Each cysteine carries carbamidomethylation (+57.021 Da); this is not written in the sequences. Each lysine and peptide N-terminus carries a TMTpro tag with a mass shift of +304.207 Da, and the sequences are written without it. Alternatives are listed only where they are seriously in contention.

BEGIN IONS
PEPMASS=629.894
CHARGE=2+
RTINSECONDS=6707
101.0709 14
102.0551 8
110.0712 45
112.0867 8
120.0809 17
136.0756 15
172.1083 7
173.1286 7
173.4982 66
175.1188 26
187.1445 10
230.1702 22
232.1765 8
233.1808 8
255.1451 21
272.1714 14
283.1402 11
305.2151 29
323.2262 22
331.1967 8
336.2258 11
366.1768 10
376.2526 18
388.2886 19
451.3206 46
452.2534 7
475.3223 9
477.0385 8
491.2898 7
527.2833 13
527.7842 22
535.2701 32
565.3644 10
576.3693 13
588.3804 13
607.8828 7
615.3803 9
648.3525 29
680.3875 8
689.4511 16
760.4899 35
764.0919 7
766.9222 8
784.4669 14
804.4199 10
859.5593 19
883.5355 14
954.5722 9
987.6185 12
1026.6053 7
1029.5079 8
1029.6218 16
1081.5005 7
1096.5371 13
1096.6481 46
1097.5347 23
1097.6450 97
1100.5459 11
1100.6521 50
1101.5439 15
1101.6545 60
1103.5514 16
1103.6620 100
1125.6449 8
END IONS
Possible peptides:
#1 AVTLAVQPR, near certain
PTMs: only the fixed ones
Calculated mass: 1257.7730 Da
Intensity explained: 20%
Bond coverage: 8 of 8
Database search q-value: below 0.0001
From protein: B-TFIID TATA-box binding protein associated factor 1 (Btaf1, E9QAE3)
Residues: 744-752
Species: Mus musculus
Fragment assignments:
175.1188	y1
272.1714	y2
784.4669	y7
883.5355	y8
376.2526	b1
475.3223	b2
576.3693	b3
689.4511	b4
760.4899	b5
859.5593	b6
987.6185	b7
255.1451	y2-NH3
101.0709	Q immonium
112.0867	R-NH3 immonium
305.2151	tag ion

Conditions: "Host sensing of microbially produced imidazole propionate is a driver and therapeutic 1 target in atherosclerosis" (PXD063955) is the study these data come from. This one is from Mus musculus. Enzymatic digestion was performed using trypsin. Acquired on Orbitrap Fusion with HCD.